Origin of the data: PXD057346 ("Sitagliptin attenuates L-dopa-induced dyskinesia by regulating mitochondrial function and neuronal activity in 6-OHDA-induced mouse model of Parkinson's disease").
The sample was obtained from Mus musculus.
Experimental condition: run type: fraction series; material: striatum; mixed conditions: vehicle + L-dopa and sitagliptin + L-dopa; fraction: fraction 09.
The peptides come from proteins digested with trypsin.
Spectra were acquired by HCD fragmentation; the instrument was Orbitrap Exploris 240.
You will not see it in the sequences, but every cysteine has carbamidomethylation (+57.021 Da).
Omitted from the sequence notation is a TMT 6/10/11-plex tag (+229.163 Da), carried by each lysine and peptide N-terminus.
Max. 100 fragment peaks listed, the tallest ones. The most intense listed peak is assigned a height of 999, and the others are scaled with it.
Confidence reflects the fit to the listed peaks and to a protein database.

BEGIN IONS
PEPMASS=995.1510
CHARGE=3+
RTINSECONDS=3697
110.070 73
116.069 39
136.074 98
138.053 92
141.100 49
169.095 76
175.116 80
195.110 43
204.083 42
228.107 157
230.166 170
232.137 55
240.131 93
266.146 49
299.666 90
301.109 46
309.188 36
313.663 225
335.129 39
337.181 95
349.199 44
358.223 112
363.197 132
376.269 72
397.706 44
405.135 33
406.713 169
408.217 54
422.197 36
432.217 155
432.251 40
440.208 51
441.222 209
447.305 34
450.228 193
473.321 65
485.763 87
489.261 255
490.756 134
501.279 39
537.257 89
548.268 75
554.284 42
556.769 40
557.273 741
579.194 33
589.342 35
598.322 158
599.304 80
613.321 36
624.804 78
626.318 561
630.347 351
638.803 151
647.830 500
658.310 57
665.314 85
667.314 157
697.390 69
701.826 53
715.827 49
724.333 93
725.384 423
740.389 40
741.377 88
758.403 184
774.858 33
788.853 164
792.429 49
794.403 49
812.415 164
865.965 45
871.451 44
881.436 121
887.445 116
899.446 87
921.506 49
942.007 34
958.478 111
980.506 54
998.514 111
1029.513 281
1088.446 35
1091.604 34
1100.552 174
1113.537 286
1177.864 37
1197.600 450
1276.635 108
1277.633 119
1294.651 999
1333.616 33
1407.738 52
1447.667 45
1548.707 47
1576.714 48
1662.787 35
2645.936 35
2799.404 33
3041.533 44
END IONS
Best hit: QMHVSSVDYGNELPPAAAEQPTSIGR
ID confidence: 0.99
Molecular formula: C125[13C]4H204N35[15N]O43S | Monoisotopic mass: 2982.4708 Da | Precursor mass error: -13.3 ppm | Bond coverage: 23 of 25 | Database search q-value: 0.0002 | Organism: Mus musculus | Observed mass: 2982.431 Da | Order taken from the database: P21-T22, S23-I24
Peak annotations: y13 at 1294.651; b8 2+ at 557.273; b3 at 626.318; y13 2+ at 647.830; y12 at 1197.600; b4 at 725.384; y6 at 630.347; b8 at 1113.537; y10 at 1029.513; b2 at 489.261; b3 2+ at 313.663; b6-H2O 2+ at 441.222; b6 2+ at 450.228; y7 at 758.403; y11 at 1100.552; cleaved tag at 230.166; b5 2+ at 406.713; b5 at 812.415; b12 2+ at 788.853; a3 at 598.322; b10 2+ at 667.314; b9 2+ at 638.803; b7-H2O 2+ at 490.756; b4 2+ at 363.197; b6-H2O at 881.436; y13-NH3 at 1277.633; y8 at 887.445; b1 at 358.223; y9 at 958.478; b7 at 998.514; y13-H2O at 1276.635; immonium Y at 136.074; int PPAA at 337.181; int PAA at 240.131; b11 2+ at 724.333; int PPAAAE at 537.257; y7-NH3 at 741.377; b6 at 899.446; y1 at 175.116; y12 2+ at 599.304; int PA at 169.095; b8-H2O 2+ at 548.268; immonium H at 110.070; a4 at 697.390; b10-H2O 2+ at 658.310; y2 at 232.137; int PPAAA at 408.217; b7-H2O at 980.506; y14 at 1407.738; int PAAAE at 440.208; b11-NH3 2+ at 715.827; b5-H2O at 794.403; int PPA at 266.146; int PA-CO at 141.100; b12 at 1576.714; a12 at 1548.707; int GNE at 301.109; b11 at 1447.667; a6 at 871.451; b5-H2O 2+ at 397.706; int PP at 195.110; y7-H2O at 740.389; y4 at 432.251; int YGN at 335.129; y6-NH3 at 613.321; b10 at 1333.616